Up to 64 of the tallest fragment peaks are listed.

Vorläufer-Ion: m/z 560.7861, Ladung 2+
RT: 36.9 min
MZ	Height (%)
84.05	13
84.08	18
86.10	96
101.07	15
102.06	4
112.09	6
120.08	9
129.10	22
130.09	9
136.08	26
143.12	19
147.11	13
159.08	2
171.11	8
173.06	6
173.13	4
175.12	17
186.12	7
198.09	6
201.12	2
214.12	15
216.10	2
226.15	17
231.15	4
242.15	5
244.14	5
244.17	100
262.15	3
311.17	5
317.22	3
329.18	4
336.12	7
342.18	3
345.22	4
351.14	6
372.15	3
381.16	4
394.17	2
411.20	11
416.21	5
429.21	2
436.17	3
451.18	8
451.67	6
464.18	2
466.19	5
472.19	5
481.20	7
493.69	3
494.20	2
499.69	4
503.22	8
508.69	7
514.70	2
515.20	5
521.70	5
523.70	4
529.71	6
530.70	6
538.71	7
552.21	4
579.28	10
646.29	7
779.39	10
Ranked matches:
- [Carbamyl]-GIQSLYGDPK, 99%
PTMs: carbamylation on the N-terminus; Calculated mass: 1119.5560 Da; Cleavages seen: 7 of 9; Neutral mass: 1119.558 Da; Stretches of unproven order: G1-I2, G7-D8
Annotated peaks: 244.17 = y2; 86.10 = L/I immonium; 136.08 = Y immonium; 129.10 = y1-H2O; 84.08 = K-NH3 immonium; 226.15 = y2-H2O; 214.12 = b2; 101.07 = Q immonium; 147.11 = y1; 84.05 = Q-NH3 immonium; 411.20 = b4-H2O; 779.39 = y7; 579.28 = y5; 130.09 = y1-NH3; 186.12 = a2; 336.12 = YGD internal; 198.09 = QS-H2O internal; 173.06 = GD internal; 416.21 = y4; 311.17 = IQS-H2O internal; 242.15 = IQ internal; 173.13 = SL-CO internal; 329.18 = IQS internal; 342.18 = b3; 216.10 = QS internal; 429.21 = b4; 201.12 = SL internal

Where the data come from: Sample: Homo sapiens. Sample details: material: lung tissue; clinical group: lung squamous cell carcinoma tumor; method: label-free LC-MS/MS, Q Exactive, basic reversed-phase fractionation; fraction: bRPLC fraction 10. The enzyme used for digestion was trypsin. Acquired with HCD fragmentation.